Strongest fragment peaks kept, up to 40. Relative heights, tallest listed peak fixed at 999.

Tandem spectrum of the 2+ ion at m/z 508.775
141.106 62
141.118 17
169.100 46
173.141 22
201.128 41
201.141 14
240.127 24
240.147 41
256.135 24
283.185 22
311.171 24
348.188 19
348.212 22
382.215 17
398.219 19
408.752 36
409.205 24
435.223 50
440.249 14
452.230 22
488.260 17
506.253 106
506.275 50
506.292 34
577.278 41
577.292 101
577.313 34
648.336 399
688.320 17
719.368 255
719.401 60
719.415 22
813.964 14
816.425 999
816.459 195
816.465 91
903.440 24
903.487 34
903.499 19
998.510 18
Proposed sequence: LSPAAAASGGSK
Assignment confidence: almost certain
PTMs: none | Chemical formula: C42H73N13O16 | Matched intensity: 71% | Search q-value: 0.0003 | Measured neutral mass: 1015.535 Da
Fragment assignments:
- 141.106: PA-CO internal
- 169.100: PA internal
- 201.128: b2
- 311.171: PAAA internal
- 348.188: y4
- 382.215: PAAAA internal
- 435.223: y5
- 440.249: b5
- 452.230: y11++
- 488.260: y6-H2O
- 506.253: y6
- 577.292: y7
- 648.336: y8
- 719.368: y9
- 816.425: y10
- 903.440: y11

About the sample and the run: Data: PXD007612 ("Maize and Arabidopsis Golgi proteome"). The study's record names Arabidopsis thaliana and Zea mays. Sucrose-gradient flotation centrifugation of membranes, optional free-flow electrophoresis fractionation, acetone precipitation, overnight trypsin digestion; nanoLC on C18 ChromXP trap and analytical columns (120 min) coupled to a TripleTOF 5600 plus. Digest: trypsin. For these measurements the instrument was TripleTOF 5600.